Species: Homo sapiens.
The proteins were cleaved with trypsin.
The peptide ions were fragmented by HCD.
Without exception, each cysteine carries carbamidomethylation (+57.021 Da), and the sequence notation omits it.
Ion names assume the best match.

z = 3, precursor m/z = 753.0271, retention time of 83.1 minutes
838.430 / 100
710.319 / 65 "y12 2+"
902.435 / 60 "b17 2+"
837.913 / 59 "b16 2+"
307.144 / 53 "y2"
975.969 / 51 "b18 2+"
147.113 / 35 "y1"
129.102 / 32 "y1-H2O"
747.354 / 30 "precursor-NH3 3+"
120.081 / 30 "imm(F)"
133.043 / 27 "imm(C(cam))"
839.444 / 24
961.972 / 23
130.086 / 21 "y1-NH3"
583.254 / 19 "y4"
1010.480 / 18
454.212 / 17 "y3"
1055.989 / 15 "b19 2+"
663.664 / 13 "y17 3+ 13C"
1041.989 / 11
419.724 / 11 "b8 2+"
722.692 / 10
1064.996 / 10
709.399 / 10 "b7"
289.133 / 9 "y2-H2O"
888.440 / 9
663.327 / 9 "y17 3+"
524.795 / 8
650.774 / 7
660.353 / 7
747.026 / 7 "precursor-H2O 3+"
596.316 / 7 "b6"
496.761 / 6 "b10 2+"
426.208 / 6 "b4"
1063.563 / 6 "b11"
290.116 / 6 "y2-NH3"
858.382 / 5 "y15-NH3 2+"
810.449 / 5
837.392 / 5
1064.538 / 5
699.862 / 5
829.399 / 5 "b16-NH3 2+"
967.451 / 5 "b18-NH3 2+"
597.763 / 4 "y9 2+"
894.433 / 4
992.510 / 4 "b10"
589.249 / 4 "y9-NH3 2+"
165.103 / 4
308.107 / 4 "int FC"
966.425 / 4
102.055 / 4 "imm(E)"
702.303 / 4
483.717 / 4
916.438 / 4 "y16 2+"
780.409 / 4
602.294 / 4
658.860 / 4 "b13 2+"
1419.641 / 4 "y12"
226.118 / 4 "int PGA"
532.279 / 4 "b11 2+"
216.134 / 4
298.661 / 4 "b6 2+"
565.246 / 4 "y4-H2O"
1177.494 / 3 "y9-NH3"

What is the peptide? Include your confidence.
PGDRVAIEPGAPRENDEFCK, probability 99%